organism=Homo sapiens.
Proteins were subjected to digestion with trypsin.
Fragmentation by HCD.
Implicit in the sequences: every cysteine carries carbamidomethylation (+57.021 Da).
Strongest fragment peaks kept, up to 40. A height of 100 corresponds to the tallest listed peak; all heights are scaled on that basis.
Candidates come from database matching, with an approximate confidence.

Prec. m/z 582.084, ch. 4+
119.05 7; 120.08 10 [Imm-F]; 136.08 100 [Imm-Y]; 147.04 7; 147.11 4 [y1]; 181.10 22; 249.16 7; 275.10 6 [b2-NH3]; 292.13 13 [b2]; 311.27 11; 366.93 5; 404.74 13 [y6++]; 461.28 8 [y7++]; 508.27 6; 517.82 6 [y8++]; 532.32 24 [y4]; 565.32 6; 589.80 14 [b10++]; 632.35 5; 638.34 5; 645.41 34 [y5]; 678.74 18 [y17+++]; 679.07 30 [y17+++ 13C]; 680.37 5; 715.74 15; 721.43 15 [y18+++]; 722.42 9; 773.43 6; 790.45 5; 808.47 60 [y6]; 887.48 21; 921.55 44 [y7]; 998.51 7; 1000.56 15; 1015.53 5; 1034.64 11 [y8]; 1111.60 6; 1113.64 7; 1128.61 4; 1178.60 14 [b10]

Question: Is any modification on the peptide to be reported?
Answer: No, there is none to report.

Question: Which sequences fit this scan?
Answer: YQDAIRVFANILLYIQRTK (very strong)

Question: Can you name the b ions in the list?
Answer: b2 and b10.